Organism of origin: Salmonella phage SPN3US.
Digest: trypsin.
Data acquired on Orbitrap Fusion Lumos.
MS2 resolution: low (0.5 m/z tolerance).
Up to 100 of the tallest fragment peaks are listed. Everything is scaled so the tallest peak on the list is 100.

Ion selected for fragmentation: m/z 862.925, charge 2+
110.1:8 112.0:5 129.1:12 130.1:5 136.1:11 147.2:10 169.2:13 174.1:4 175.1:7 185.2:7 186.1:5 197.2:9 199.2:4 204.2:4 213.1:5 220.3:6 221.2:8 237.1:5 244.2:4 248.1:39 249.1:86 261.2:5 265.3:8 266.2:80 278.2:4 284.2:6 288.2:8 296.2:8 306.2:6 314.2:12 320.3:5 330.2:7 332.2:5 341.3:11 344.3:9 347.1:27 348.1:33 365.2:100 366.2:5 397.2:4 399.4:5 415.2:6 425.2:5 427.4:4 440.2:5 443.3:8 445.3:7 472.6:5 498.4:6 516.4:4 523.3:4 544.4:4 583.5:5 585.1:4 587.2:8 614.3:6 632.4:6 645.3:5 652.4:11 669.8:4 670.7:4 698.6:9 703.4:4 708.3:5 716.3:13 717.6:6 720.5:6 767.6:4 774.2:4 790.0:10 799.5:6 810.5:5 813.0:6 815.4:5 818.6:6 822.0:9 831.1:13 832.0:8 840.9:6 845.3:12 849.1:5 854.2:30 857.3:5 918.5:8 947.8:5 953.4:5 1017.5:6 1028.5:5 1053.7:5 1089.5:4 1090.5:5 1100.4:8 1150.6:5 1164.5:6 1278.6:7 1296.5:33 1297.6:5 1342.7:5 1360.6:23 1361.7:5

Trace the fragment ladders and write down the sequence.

Precursor m/z 862.925 at 2+ works out to 1723.835 Da neutral mass.

Reading from the C-terminal end, the y series starts at water plus a proton (19.018):
y1 147.2: +128.2 = K/Q
y2 284.2: +137.0 = H
y3 341.3: +57.1 = G
y4 440.2: +98.9 = V
y5 587.2: +147.0 = maybe F, or M(+15.99)
y6 716.3: +129.1 = E
y7 831.1: +114.8 = D
y8 918.5: +87.4 = S
y9 1017.5: +99.0 = V
y10 1164.5: +147.0 = F
y12 1360.6: +196.1 = a gap, perhaps P + V
Difference between MH+ and the last y ion: 364.2 = a gap, not read here

From a start of one proton (1.007), the b ions read from the N-terminal end:
b2 266.2: +265.2 = a gap, perhaps H + K/Q
b3 365.2: +99.0 = V
b? 708.3: +343.1 = a gap, not read here

These singly charged ions give only part of the sequence: {265.2}V{196.1}FVSDE{147.0}VGH(K/Q).

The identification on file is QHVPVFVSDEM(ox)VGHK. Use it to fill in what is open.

Gap 265.2 -> QH (265.117)
Gap 196.1 -> PV (196.121)
Gap 147.0 -> M(ox) (147.035)
Peptide mass: 1723.835 Da (calculated).

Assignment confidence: very high
Explained peaks:
147.2	y1
284.2	y2
341.3	y3
440.2	y4
587.2	y5
716.3	y6
831.1	y7
918.5	y8
1017.5	y9
1164.5	y10
1360.6	y12
266.2	b2
365.2	b3
708.3	b6
129.1	y1-H2O
1342.7	y12-H2O
248.1	b2-H2O
249.1	b2-NH3
347.1	b3-H2O
348.1	b3-NH3
445.3	b4-NH3
790.0	b14++ or y14-H2O++
854.2	precursor-H2O++
110.1	imm. H
366.2	b3 isotope
832.0	y7 isotope
1361.7	y12 isotope